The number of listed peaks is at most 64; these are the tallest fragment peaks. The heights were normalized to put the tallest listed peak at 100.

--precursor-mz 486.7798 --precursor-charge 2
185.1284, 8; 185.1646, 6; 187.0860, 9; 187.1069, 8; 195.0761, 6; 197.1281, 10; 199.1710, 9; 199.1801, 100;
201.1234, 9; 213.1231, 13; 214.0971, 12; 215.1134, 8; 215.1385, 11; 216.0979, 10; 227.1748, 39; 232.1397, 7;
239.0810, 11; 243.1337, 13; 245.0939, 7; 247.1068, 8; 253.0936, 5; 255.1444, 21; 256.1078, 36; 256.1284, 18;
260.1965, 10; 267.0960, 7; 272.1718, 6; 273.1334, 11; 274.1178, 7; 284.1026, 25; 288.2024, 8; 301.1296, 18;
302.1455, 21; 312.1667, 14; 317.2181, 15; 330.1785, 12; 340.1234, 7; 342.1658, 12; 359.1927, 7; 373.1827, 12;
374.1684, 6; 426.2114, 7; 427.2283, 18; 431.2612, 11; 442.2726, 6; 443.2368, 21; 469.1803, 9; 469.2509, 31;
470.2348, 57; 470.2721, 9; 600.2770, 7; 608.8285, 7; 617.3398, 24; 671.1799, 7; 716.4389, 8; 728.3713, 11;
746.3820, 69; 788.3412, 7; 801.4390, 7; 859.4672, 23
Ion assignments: y2+ (260.1965); y3+ (317.2181); y4+ (431.2612); y5+ (617.3398); y6+ (746.3820); y7+ (859.4672); b2+ (227.1748); y6-H2O+ (728.3713); a2+ (199.1801)
Suggested sequence: LLEWNGLK - confident, 99%
Theoretical neutral mass: 971.5440 Da
Precursor mass error: +1.1 ppm
Share of listed intensity explained: 33%
Bond coverage: 6 of 7
Protein: Penicillin-binding protein 3 (ftsI, Q8KGC8)
Position in protein: 605-612
Neutral mass: 971.545 Da

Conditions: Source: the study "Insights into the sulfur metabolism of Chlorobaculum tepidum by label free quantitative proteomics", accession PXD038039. Derived from Chlorobaculum tepidum TLS. Sample details: material: whole cell lysate; time: 40 hours post incubation. The peptides result from digestion with trypsin. Fragmented by HCD.